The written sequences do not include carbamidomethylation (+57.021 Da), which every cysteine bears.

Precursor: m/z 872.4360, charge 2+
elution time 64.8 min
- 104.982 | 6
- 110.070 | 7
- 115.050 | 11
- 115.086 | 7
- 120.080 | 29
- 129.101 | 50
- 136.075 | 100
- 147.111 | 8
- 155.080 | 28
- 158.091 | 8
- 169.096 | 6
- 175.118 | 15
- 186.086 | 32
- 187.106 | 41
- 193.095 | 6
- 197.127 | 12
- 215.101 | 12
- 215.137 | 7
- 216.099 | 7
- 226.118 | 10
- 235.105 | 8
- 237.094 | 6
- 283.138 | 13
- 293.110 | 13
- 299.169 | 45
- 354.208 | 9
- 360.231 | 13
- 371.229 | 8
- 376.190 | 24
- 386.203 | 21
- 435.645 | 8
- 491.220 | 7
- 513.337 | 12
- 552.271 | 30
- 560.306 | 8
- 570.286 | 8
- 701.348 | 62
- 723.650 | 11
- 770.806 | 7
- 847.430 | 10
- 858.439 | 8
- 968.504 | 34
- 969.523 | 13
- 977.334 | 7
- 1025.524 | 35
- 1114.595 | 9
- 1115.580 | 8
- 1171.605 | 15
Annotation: 175.118 (y1), 376.190 (y3), 491.220 (y4), 701.348 (y6), 968.504 (y9), 1025.524 (y10), 115.050 (b1), 186.086 (b2), 299.169 (b3), 386.203 (b4), 570.286 (b6-H2O), 158.091 (a2)
Putative peptide: [Carbamyl]-AALSTTMGPGIPLDSNR 90%
Modifications: carbamylation on the N-terminus; Theoretical neutral mass: 1742.8621 Da; Mass error: -2.7 ppm; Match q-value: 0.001; From protein: Large ribosomal subunit protein uL1 (rplA, P48950); Position in protein: 212-228; Species: Streptomyces coelicolor; Residues the ladder does not order: T5-M7, P9-I11, P12-L13, S15-N16

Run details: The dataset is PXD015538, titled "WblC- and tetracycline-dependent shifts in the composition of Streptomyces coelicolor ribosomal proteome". Species: Streptomyces coelicolor A3(2). Conditions of this sample: strain: A3(2); material: 70S ribosome fraction; genotype: wild type; treatment: untreated. Digestion: trypsin. Which instrument and fragmentation? Q Exactive and HCD.